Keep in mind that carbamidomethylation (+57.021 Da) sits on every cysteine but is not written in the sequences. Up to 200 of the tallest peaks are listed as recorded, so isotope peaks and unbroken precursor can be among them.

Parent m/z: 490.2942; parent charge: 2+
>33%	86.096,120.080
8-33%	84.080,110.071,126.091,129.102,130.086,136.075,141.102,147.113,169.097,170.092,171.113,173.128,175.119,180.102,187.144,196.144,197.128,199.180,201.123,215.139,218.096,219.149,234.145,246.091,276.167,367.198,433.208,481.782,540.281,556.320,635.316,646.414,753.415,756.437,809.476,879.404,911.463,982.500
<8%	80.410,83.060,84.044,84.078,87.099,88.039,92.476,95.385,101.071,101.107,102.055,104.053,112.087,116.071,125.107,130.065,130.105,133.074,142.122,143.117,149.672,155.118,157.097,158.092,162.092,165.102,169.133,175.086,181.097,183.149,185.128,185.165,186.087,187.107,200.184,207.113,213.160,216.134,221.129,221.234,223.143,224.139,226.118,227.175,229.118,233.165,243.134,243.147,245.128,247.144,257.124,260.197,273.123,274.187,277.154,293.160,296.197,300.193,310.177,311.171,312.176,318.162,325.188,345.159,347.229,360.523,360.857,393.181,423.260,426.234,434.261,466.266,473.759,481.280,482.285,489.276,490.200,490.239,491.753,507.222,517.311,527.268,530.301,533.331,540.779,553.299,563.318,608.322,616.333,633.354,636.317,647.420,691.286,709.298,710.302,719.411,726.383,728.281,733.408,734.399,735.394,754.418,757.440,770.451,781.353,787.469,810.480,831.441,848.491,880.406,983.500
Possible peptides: {"IITVSVGYK": "99%"}
PTMs: none
Calculated mass: 978.5750 Da
Bonds covered: 6 of 8
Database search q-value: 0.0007
Precursor neutral mass: 978.574 Da
Explained peaks: 86.10 -> imm L/I | 129.10 -> y1-H2O | 136.08 -> imm Y | 147.11 -> y1 | 84.08 -> imm K-NH3 | 199.18 -> a2 | 130.09 -> y1-NH3 | 753.42 -> y7 | 481.78 -> precursor-NH3 2+ | 367.20 -> y3 | 482.29 -> precursor-NH3 2+ M+1 | 227.18 -> b2 | 466.27 -> y4 | 754.42 -> y7 M+1 | 87.10 -> imm L/I M+1 | 553.30 -> y5 | 310.18 -> y2 | 277.15 -> y5 2+ | 130.11 -> y1-H2O M+1 | 848.49 -> y8-H2O | 200.18 -> a2 M+1 | 101.11 -> imm K

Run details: Taxon: Prevotella intermedia ATCC 25611 = DSM 20706. Sample details: strain: ATCC 25611; medium: brain-heart infusion and tryptic soy broth with hemin, vitamin K and cysteine; time: 24 h growth. The digestion used trypsin. Instrument = Orbitrap Fusion Lumos.